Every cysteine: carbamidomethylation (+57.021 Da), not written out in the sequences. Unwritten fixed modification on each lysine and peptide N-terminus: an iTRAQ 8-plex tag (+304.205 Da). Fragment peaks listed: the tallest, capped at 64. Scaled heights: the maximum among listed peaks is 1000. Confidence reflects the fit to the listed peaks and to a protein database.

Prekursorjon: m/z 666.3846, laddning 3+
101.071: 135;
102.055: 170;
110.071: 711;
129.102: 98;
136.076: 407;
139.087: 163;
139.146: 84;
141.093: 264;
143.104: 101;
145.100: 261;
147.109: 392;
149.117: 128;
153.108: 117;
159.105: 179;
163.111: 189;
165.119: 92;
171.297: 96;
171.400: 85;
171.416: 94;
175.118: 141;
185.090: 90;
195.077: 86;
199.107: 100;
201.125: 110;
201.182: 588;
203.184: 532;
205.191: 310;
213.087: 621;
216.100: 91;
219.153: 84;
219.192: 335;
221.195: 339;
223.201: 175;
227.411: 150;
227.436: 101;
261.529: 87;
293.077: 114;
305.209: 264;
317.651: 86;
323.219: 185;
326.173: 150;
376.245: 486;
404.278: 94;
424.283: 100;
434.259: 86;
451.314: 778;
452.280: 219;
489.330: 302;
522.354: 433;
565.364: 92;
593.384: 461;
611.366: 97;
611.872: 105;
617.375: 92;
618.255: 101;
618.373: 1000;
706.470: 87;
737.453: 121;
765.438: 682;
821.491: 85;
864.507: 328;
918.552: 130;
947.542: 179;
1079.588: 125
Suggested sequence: ALEFVTNPDIAAK - 99%
Molecular formula: C77[13C]14H149N21[15N]2O26
Monoisotopic mass: 1996.1455 Da
Share of listed intensity explained: 38%
Cleavages seen: 11 of 12
Precursor neutral mass: 1996.132 Da
Residues whose order the peaks leave open: T6-N7
Annotation:
101.071: 135 ?;
102.055: 170 imm. E;
110.071: 711 ?;
129.102: 98 ?;
136.076: 407 ?;
139.087: 163 ?;
139.146: 84 ?;
141.093: 264 ?;
143.104: 101 ?;
145.100: 261 ?;
147.109: 392 ?;
149.117: 128 ?;
153.108: 117 ?;
159.105: 179 ?;
163.111: 189 ?;
165.119: 92 ?;
171.297: 96 ?;
171.400: 85 ?;
171.416: 94 ?;
175.118: 141 ?;
185.090: 90 ?;
195.077: 86 ?;
199.107: 100 ?;
201.125: 110 ?;
201.182: 588 ?;
203.184: 532 ?;
205.191: 310 ?;
213.087: 621 ?;
216.100: 91 ?;
219.153: 84 ?;
219.192: 335 ?;
221.195: 339 ?;
223.201: 175 ?;
227.411: 150 ?;
227.436: 101 ?;
261.529: 87 ?;
293.077: 114 ?;
305.209: 264 tag ion;
317.651: 86 ?;
323.219: 185 ?;
326.173: 150 ?;
376.245: 486 b1;
404.278: 94 ?;
424.283: 100 ?;
434.259: 86 ?;
451.314: 778 y1;
452.280: 219 ?;
489.330: 302 b2;
522.354: 433 y2;
565.364: 92 ?;
593.384: 461 y3;
611.366: 97 ?;
611.872: 105 ?;
617.375: 92 ?;
618.255: 101 ?;
618.373: 1000 b3;
706.470: 87 y4;
737.453: 121 ?;
765.438: 682 b4;
821.491: 85 y5;
864.507: 328 b5;
918.552: 130 y6;
947.542: 179 b6-H2O;
1079.588: 125 b7

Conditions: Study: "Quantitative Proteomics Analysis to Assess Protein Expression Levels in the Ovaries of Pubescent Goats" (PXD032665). The sample comes from Capra hircus. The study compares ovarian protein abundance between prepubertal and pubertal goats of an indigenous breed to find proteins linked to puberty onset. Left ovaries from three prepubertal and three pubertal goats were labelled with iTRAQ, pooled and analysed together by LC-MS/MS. Sample conditions: strain: Anhui white goat; material: ovary; itraq mix: prepubertal and pubertal ovaries. Digestion: trypsin. Spectrometer: Q Exactive HF.